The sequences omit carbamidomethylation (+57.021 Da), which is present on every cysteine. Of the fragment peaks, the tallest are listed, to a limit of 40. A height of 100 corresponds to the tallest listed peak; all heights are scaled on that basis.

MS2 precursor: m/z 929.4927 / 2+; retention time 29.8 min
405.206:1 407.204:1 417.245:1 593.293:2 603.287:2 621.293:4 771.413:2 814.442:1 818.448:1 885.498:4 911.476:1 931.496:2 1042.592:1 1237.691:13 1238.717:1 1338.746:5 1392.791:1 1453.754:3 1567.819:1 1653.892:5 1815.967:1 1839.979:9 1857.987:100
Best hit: GFLSDTPVGVAHFILER 90%
Formula: C86H132N22O24; Calculated monoisotopic mass: 1856.9785 Da; Error: -4.1 ppm; Intensity explained: 88%; Cleavages seen: 7 of 16; From protein: IQ motif and SEC7 domain-containing protein 2 (Iqsec2, Q5DU25); Species: Mus musculus; Measured neutral mass: 1856.971 Da
Ions assigned: b_4 = 405.206 | y_3 = 417.245 | a_6 = 593.293 | b_6-18 = 603.287 | b_6 = 621.293 | y_6 = 814.442 | y_15-18^2+ = 818.448 | y_7 = 885.498 | y_11 = 1237.691 | y_12 = 1338.746 | y_13 = 1453.754 | y_15 = 1653.892 | precursor = 1857.987

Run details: Species of origin: Mus musculus. Recorded for this sample: extract: BONCAT-labelled protein enrichment (DBCO beads). Proteins were cut into peptides with trypsin. MS instrument: timsTOF Pro.